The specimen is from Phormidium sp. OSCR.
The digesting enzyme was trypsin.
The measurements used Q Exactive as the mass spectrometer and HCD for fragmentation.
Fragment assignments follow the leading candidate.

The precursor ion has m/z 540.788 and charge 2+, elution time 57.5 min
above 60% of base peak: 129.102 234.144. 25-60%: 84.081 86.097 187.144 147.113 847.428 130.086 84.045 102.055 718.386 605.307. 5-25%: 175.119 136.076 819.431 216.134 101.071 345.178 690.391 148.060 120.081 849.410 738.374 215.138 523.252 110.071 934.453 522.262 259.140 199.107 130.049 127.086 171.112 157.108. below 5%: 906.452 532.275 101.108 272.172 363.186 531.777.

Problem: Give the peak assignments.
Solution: 147.113 -> y1; 234.144 -> y2; 363.186 -> y3; 605.307 -> b5; 718.386 -> b6; 847.428 -> b7; 934.453 -> b8; 129.102 -> y1-H2O; 130.086 -> y1-NH3; 216.134 -> y2-H2O; 345.178 -> y3-H2O; 906.452 -> y8-H2O; 690.391 -> a6; 819.431 -> a7; 531.777 -> precursor-H2O^2; 532.275 -> precursor-NH3^2; 84.045 -> Imm-E-H2O; 84.081 -> Imm-K-NH3; 86.097 -> Imm-L/I; 101.108 -> Imm-K; 102.055 -> Imm-E; 120.081 -> Imm-F

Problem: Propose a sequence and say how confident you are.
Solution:
  REFTALESK	99%

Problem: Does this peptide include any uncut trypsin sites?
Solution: 1; cleavage was missed after R1.

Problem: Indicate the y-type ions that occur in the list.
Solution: y1, y2 and y3.

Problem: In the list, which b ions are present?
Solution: b5, b6, b7 and b8.

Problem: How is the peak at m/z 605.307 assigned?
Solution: m/z 605.307: b5, the first 5 residues (REFTA), charge 1+.